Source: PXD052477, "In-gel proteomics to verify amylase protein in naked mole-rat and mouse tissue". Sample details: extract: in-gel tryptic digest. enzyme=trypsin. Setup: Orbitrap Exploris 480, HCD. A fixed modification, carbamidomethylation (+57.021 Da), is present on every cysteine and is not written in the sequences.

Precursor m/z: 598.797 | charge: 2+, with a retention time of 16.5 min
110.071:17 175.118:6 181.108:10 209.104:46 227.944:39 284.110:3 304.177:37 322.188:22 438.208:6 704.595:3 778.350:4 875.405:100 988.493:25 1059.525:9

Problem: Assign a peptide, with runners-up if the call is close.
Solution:
* HAIPCSPATSR (secure)

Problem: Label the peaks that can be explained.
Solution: 110.07 -> imm(H), 175.12 -> y1, 181.11 -> a2, 209.10 -> b2, 304.18 -> b3-H2O, 322.19 -> b3, 438.21 -> y8^2, 778.35 -> y7, 875.41 -> y8, 988.49 -> y9, 1059.53 -> y10

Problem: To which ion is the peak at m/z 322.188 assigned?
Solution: At m/z 322.188: b3, corresponding to the first 3 residues (HAI), charge 1+.